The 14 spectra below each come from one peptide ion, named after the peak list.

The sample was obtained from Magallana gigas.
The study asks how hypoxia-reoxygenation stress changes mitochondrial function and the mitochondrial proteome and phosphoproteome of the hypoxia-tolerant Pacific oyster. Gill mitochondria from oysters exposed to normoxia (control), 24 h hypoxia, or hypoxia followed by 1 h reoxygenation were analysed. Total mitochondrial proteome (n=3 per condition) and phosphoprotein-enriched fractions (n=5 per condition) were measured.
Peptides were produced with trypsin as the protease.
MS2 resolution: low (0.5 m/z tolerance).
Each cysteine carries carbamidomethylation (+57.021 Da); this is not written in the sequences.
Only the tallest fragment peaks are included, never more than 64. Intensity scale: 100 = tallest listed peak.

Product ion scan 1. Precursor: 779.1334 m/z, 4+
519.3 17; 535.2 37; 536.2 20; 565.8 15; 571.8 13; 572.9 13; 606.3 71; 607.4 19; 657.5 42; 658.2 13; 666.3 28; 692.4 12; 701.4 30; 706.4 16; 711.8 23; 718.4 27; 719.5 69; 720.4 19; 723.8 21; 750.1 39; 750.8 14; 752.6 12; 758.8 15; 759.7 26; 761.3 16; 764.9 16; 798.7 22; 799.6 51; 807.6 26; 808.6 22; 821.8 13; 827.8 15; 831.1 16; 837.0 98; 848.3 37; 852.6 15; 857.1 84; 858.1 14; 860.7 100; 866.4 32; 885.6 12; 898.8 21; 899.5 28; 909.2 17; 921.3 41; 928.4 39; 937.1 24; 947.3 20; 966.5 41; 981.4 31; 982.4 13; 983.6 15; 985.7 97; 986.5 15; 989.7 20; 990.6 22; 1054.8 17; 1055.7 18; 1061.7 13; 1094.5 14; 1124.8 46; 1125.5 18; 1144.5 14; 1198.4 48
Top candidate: GAKPLYDLVHGFLDSVQEYDFIADDSAK (99%)
Chemical formula: C142H209N33O46
Calculated mass: 3112.5029 Da
Protein: Prominin-1 (CGI_10026281, K1PJ91)
Peak annotations:
| m/z | ion |
|---|---|
| 535.2 | y5 |
| 606.3 | y6 |
| 607.4 | y6 M+1 |
| 657.5 | b18 3+ |
| 701.4 | y12 2+ or y7-H2O |
| 706.4 | b13 2+ |
| 719.5 | y7 |
| 720.4 | y7 M+1 |
| 750.1 | b20 3+ |
| 807.6 | b15 2+ |
| 837.0 | b22 3+ |
| 857.1 | b16 2+ |
| 860.7 | b23 3+ |
| 866.4 | y8 |
| 921.3 | b17 2+ |
| 966.5 | b26 3+ |
| 981.4 | y9 |
| 982.4 | y9 M+1 |
| 985.7 | b18 2+ |
| 1124.8 | b20 2+ |
| 1144.5 | y10 |
| 1198.4 | b21 2+ |

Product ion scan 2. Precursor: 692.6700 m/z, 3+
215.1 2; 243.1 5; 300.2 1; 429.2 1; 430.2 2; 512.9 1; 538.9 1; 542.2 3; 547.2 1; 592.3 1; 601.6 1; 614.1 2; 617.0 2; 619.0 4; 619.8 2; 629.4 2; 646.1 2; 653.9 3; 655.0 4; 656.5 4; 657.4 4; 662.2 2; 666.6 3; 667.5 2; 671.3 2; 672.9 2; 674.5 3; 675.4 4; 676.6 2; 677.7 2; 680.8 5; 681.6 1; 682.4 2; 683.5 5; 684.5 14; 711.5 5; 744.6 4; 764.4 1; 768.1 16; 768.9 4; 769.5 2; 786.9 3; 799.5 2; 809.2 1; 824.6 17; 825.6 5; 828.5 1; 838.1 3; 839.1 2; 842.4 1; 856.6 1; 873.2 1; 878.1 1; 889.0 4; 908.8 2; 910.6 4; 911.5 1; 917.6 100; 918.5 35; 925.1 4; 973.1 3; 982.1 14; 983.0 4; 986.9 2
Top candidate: IEGEIIDDDIENKEQSTK (99%)
Chemical formula: C86H142N22O37
Calculated mass: 2074.9906 Da
Peak annotations:
| m/z | ion |
|---|---|
| 243.1 | b2 |
| 542.2 | b5 |
| 653.9 | y11 2+ |
| 711.5 | y12 2+ |
| 768.1 | y13 2+ |
| 824.6 | y14 2+ |
| 889.0 | y15 2+ |
| 917.6 | y16 2+ |
| 982.1 | y17 2+ |

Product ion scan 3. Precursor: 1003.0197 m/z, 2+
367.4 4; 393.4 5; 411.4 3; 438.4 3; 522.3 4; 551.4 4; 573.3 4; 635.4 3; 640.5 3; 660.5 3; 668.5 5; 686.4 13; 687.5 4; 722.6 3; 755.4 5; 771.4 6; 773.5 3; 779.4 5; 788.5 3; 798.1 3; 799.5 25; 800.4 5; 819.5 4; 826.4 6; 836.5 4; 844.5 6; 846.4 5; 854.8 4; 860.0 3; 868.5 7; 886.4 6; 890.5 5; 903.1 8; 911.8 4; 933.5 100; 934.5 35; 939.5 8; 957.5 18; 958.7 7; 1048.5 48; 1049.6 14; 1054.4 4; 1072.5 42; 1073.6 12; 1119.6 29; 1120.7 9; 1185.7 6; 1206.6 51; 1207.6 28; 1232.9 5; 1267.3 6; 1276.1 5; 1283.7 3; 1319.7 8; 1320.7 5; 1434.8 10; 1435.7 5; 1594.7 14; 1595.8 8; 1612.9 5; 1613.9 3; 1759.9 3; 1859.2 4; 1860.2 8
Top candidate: LLAICDISADPGGSIEFVK (99%)
Chemical formula: C89H145N21O29S
Calculated mass: 2004.0238 Da
Peak annotations:
| m/z | ion |
|---|---|
| 411.4 | b4 |
| 522.3 | y4 |
| 635.4 | y5 |
| 660.5 | y13 2+ |
| 668.5 | b6-H2O |
| 686.4 | b6 |
| 687.5 | b6 M+1 |
| 771.4 | a7 |
| 779.4 | y7 |
| 799.5 | b7 |
| 800.4 | b7 M+1 |
| 819.5 | y8-NH3 |
| 836.5 | y8 |
| 868.5 | b8-H2O |
| 886.4 | b8 |
| 933.5 | y9 |
| 934.5 | y9 M+1 |
| 939.5 | b9-H2O |
| 957.5 | b9 |
| 958.7 | b9 M+1 |
| 1048.5 | y10 |
| 1049.6 | y10 M+1 |
| 1072.5 | b10 |
| 1073.6 | b10 M+1 |
| 1119.6 | y11 |
| 1120.7 | y11 M+1 |
| 1206.6 | y12 |
| 1207.6 | y12 M+1 |
| 1283.7 | b13 |
| 1319.7 | y13 |
| 1320.7 | y13 M+1 |
| 1434.8 | y14 |
| 1435.7 | y14 M+1 |
| 1594.7 | y15 |
| 1612.9 | b16 |
| 1613.9 | b16 M+1 |
| 1759.9 | b17 |

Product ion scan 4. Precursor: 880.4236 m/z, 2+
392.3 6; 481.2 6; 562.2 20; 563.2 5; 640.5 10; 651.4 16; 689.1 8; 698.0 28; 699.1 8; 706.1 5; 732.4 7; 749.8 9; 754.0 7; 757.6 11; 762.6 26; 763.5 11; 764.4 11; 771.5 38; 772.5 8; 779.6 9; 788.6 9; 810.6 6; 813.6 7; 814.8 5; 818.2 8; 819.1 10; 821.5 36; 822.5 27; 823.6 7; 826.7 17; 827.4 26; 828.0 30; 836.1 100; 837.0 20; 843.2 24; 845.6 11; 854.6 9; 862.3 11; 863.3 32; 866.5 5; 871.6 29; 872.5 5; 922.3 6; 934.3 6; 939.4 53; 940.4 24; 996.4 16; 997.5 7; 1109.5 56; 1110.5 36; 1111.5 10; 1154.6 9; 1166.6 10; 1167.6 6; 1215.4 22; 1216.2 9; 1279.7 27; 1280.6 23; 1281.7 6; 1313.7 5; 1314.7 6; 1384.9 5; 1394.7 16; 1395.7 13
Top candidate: NFNAGGHQLGLGLDFEA (99%)
Chemical formula: C78H114N22O25
Calculated mass: 1758.8325 Da
Peak annotations:
| m/z | ion |
|---|---|
| 481.2 | y4 |
| 640.5 | b13 2+ |
| 651.4 | y6 |
| 698.0 | b14 2+ |
| 749.8 | y15 2+ |
| 764.4 | y7 |
| 771.5 | b15 2+ |
| 821.5 | y8 |
| 836.1 | b16 2+ |
| 871.6 | prec-H2O 2+ |
| 922.3 | b9-NH3 |
| 934.3 | y9 |
| 939.4 | b9 |
| 940.4 | b9 M+1 |
| 996.4 | b10 |
| 997.5 | b10 M+1 |
| 1109.5 | b11 |
| 1110.5 | b11 M+1 |
| 1166.6 | b12 |
| 1167.6 | b12 M+1 |
| 1279.7 | b13 |
| 1280.6 | b13 M+1 |
| 1313.7 | y13 |
| 1394.7 | b14 |
| 1395.7 | b14 M+1 |

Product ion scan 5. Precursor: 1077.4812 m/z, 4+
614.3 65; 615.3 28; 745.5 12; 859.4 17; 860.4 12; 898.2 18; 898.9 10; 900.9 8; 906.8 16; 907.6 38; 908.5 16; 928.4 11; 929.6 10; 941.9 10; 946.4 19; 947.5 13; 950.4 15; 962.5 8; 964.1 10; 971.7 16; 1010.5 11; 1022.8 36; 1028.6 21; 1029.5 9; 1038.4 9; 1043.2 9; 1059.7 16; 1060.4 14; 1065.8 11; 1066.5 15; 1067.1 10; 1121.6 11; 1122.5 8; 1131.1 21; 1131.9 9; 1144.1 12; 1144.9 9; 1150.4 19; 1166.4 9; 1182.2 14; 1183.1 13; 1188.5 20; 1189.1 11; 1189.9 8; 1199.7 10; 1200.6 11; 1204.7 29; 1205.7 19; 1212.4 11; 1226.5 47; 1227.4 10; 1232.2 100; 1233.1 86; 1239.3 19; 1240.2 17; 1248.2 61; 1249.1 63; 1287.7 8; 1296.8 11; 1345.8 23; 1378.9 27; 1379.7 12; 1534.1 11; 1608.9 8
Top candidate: AHDDVADRNYGDETEEDSQLFSPPPPLSMFSNMPDQVR (90%)
Chemical formula: C183H272N50O67S2
Calculated mass: 4305.8855 Da
Peak annotations:
| m/z | ion |
|---|---|
| 614.3 | y5 |
| 615.3 | y5 M+1 |
| 745.5 | y6 |
| 859.4 | y7 |
| 928.4 | y8-H2O |
| 946.4 | y8 |
| 947.5 | y8 M+1 |
| 1010.5 | b18 2+ |
| 1131.1 | b20 2+ |
| 1150.4 | b31 3+ |
| 1188.5 | y21 2+ or b32 3+ |
| 1204.7 | b21 2+ |
| 1232.2 | b33 3+ |
| 1248.2 | b22 2+ |
| 1287.7 | b23-H2O 2+ |
| 1296.8 | b23 2+ |

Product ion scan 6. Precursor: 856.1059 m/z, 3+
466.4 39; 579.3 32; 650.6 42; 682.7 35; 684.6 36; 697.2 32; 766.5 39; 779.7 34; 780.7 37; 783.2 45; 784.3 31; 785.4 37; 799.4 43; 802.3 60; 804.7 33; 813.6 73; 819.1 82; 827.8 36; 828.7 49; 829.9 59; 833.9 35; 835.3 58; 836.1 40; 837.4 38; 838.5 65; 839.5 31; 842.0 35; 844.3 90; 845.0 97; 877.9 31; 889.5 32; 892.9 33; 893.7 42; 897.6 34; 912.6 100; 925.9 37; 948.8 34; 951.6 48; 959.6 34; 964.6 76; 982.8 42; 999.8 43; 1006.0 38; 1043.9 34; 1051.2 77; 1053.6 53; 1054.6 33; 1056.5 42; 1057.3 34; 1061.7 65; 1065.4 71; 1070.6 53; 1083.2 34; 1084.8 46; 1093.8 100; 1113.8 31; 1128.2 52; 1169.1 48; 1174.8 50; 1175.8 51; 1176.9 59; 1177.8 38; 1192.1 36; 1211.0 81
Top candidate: IVENLLTDYLANNEANEALTAFK (99%)
Chemical formula: C114H180N28O39
Calculated mass: 2565.2962 Da
Peak annotations:
| m/z | ion |
|---|---|
| 466.4 | y4 |
| 579.3 | y5 |
| 650.6 | y6 |
| 682.7 | b6 |
| 697.2 | y13 2+ |
| 779.7 | y7 |
| 802.3 | b14 2+ |
| 835.3 | y15 2+ |
| 892.9 | y16 2+ |
| 893.7 | y8 |
| 964.6 | y9 |
| 999.8 | y18 2+ |
| 1051.2 | b19 2+ |
| 1056.5 | y19 2+ |
| 1061.7 | b9 |
| 1093.8 | y10 |
| 1174.8 | b10 |
| 1211.0 | b22 2+ |

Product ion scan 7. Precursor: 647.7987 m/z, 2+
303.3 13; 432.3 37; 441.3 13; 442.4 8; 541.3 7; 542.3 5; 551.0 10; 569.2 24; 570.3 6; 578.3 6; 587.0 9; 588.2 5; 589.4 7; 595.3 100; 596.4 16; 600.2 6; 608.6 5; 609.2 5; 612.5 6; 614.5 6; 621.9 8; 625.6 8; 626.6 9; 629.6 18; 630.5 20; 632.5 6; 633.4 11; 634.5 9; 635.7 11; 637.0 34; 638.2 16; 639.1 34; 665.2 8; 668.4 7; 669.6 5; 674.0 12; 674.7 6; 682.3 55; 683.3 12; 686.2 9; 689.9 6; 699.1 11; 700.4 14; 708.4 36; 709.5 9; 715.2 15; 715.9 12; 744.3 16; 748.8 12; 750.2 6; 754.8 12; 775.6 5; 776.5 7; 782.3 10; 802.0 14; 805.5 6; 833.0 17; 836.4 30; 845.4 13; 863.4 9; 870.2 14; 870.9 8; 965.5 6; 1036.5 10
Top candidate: EEAEQIYEQR (99%)
Chemical formula: C54H83N15O22
Calculated mass: 1293.5837 Da
Peak annotations:
| m/z | ion |
|---|---|
| 303.3 | y2 |
| 432.3 | y3 |
| 441.3 | b4-H2O |
| 569.2 | b5-H2O |
| 578.3 | y4-NH3 |
| 595.3 | y4 |
| 596.4 | y4 M+1 |
| 639.1 | prec-H2O 2+ |
| 682.3 | b6-H2O |
| 700.4 | b6 |
| 708.4 | y5 |
| 709.5 | y5 M+1 |
| 836.4 | y6 |
| 845.4 | b7-H2O |
| 863.4 | b7 |
| 965.5 | y7 |
| 1036.5 | y8 |

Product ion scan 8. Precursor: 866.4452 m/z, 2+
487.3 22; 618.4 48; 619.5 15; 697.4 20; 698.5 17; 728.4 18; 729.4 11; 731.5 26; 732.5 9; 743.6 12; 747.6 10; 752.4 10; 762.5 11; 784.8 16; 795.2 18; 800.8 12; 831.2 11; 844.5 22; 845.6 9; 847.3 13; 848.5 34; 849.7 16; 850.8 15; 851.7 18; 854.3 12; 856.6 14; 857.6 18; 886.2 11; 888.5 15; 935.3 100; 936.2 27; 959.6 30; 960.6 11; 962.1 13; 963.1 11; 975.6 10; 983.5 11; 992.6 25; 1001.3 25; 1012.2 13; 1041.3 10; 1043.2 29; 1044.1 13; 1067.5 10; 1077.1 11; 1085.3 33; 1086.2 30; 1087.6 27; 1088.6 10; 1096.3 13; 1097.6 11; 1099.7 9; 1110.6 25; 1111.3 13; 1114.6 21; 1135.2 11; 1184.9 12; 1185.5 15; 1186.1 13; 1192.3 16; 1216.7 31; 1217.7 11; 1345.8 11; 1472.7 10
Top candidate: IDASEEQDLIMNILK (99%)
Chemical formula: C74H126N18O27S
Calculated mass: 1730.8761 Da
Protein: Macrophage mannose receptor 1 (A0A8W8K803)
Peak annotations:
| m/z | ion |
|---|---|
| 487.3 | y4 |
| 618.4 | y5 |
| 619.5 | y5 M+1 |
| 731.5 | y6 |
| 732.5 | y6 M+1 |
| 752.4 | y13 2+ |
| 844.5 | y7 |
| 845.6 | y7 M+1 |
| 857.6 | prec-H2O 2+ |
| 888.5 | b8 |
| 959.6 | y8 |
| 960.6 | y8 M+1 |
| 983.5 | b9-H2O |
| 1087.6 | y9 |
| 1088.6 | y9 M+1 |
| 1114.6 | b10 |
| 1216.7 | y10 |
| 1217.7 | y10 M+1 |
| 1345.8 | y11 |
| 1472.7 | b13 |

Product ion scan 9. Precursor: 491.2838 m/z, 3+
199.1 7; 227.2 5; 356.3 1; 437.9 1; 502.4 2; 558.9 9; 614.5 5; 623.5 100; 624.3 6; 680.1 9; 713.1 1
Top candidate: IIELESELEKLR (90%)
Chemical formula: C65H114N16O22
Calculated mass: 1470.8294 Da
Peak annotations:
| m/z | ion |
|---|---|
| 199.1 | a2 |
| 227.2 | b2 |
| 356.3 | b3 |
| 502.4 | y8 2+ |
| 558.9 | y9 2+ |
| 614.5 | y10-H2O 2+ |
| 623.5 | y10 2+ |
| 680.1 | y11 2+ |

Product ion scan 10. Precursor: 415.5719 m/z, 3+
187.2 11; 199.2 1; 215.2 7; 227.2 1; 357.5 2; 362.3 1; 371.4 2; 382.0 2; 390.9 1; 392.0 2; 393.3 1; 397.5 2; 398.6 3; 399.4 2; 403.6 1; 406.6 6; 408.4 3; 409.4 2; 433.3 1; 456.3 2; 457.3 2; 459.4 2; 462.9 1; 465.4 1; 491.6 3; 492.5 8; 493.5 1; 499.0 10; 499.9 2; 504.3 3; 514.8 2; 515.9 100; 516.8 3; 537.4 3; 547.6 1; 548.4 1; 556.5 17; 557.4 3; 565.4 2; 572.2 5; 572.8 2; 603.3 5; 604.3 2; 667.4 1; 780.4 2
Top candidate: TLIHLYAAQSK (99%)
Chemical formula: C57H93N15O16
Calculated mass: 1243.6925 Da
Peak annotations:
| m/z | ion |
|---|---|
| 187.2 | a2 |
| 215.2 | b2 |
| 459.4 | y8 2+ |
| 504.3 | y5 |
| 515.9 | y9 2+ |

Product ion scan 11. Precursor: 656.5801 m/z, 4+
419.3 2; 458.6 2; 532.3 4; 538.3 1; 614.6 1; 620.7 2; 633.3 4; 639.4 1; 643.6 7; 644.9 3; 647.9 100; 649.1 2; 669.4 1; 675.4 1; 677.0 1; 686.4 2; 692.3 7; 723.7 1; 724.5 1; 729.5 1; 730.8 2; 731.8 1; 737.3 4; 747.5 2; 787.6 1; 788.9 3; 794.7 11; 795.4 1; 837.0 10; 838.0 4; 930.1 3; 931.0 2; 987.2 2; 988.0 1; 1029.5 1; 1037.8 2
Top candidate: ELGDSVSDEKLRDFVWNTLQSGK (90%)
Chemical formula: C114H179N31O40
Calculated mass: 2622.2926 Da
Peak annotations:
| m/z | ion |
|---|---|
| 419.3 | y4 |
| 532.3 | y5 |
| 633.3 | y6 |
| 647.9 | y11 2+ |
| 737.3 | y19 3+ |
| 747.5 | y7 |
| 794.7 | y21 3+ |
| 837.0 | b15-H2O 2+ |
| 930.1 | b16-H2O 2+ |
| 987.2 | b17-H2O 2+ |

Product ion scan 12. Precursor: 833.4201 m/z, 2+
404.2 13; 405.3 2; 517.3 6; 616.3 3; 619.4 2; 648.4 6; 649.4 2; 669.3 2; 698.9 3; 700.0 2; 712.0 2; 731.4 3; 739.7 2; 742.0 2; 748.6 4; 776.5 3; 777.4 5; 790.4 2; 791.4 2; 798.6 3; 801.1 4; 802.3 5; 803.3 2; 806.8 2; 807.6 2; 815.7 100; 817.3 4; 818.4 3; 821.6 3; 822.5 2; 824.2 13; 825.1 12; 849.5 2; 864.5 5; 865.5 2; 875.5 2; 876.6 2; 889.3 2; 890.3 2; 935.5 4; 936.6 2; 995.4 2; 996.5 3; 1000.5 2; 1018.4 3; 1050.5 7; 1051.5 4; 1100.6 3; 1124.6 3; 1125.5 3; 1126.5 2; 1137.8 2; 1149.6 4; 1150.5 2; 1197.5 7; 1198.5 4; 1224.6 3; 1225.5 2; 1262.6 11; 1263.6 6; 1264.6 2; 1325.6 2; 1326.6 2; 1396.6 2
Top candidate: AVVAQFDASEMITQR (99%)
Chemical formula: C71H116N20O24S
Calculated mass: 1664.8192 Da
Peak annotations:
| m/z | ion |
|---|---|
| 404.2 | y3 |
| 405.3 | y3 M+1 |
| 517.3 | y4 |
| 616.3 | b6 |
| 648.4 | y5 |
| 649.4 | y5 M+1 |
| 698.9 | y12 2+ |
| 731.4 | b7 |
| 748.6 | y13 2+ |
| 777.4 | y6 |
| 824.2 | prec-H2O 2+ |
| 864.5 | y7 |
| 865.5 | y7 M+1 |
| 889.3 | b9 |
| 935.5 | y8 |
| 936.6 | y8 M+1 |
| 1000.5 | b10-H2O |
| 1018.4 | b10 |
| 1050.5 | y9 |
| 1051.5 | y9 M+1 |
| 1149.6 | b11 |
| 1150.5 | b11 M+1 |
| 1197.5 | y10 |
| 1198.5 | y10 M+1 |
| 1262.6 | b12 |
| 1263.6 | b12 M+1 |
| 1325.6 | y11 |
| 1326.6 | y11 M+1 |

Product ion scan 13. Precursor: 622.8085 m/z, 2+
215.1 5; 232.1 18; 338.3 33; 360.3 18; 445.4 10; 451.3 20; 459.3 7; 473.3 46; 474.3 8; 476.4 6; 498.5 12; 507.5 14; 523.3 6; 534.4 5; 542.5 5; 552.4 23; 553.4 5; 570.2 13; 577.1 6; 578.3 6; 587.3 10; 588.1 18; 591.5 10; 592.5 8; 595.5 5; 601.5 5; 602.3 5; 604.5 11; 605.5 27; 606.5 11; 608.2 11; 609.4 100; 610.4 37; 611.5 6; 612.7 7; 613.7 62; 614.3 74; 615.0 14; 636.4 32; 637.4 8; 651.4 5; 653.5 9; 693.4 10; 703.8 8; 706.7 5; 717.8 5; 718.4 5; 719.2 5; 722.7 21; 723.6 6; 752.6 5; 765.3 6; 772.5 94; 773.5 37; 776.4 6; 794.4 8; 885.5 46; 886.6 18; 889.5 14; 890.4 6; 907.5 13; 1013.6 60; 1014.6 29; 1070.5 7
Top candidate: ACQLYGTIYR (99%)
Chemical formula: C55H85N15O16S
Calculated mass: 1243.6019 Da
Peak annotations:
| m/z | ion |
|---|---|
| 215.1 | b2-NH3 |
| 232.1 | b2 |
| 338.3 | y2 |
| 360.3 | b3 |
| 445.4 | a4 |
| 451.3 | y3 |
| 473.3 | b4 |
| 474.3 | b4 M+1 |
| 498.5 | y8-H2O 2+ |
| 507.5 | y8 2+ |
| 534.4 | y4-H2O |
| 552.4 | y4 |
| 553.4 | y4 M+1 |
| 587.3 | y9 2+ |
| 591.5 | y5-H2O |
| 609.4 | y5 |
| 610.4 | y5 M+1 |
| 613.7 | prec-H2O 2+ |
| 636.4 | b5 |
| 637.4 | b5 M+1 |
| 693.4 | b6 |
| 772.5 | y6 |
| 773.5 | y6 M+1 |
| 776.4 | b7-H2O |
| 794.4 | b7 |
| 885.5 | y7 |
| 886.6 | y7 M+1 |
| 889.5 | b8-H2O |
| 907.5 | b8 |
| 1013.6 | y8 |
| 1014.6 | y8 M+1 |
| 1070.5 | b9 |

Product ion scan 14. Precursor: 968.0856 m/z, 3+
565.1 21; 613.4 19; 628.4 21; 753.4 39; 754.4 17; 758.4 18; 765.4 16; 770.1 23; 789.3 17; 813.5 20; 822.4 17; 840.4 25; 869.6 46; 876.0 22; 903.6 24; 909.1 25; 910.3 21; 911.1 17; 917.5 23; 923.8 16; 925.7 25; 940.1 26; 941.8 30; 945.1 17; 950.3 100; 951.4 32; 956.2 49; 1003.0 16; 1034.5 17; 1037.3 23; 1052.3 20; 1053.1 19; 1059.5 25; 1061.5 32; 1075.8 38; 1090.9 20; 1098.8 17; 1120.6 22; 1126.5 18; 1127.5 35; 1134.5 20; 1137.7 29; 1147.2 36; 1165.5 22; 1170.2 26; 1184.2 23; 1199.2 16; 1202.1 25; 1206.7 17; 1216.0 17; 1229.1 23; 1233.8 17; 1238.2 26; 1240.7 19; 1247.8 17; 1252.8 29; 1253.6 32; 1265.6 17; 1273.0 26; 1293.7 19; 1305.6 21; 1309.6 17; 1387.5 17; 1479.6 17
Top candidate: DQNAAYTYSELMSTSNPLYGMSTDDK (90%)
Chemical formula: C122H184N30O48S2
Calculated mass: 2901.2321 Da
Protein: Deleted in malignant brain tumors 1 protein (A0A8W8NNA0)
Peak annotations:
| m/z | ion |
|---|---|
| 565.1 | y5 |
| 753.4 | y7 |
| 754.4 | y7 M+1 |
| 758.4 | y14 2+ |
| 945.1 | y17 2+ |
| 1075.8 | b19 2+ |
| 1120.6 | y20 2+ |
| 1126.5 | y10 |
| 1202.1 | y21 2+ |
| 1240.7 | y11 |
| 1273.0 | y23 2+ |
| 1309.6 | y12-H2O |
| 1387.5 | b12 |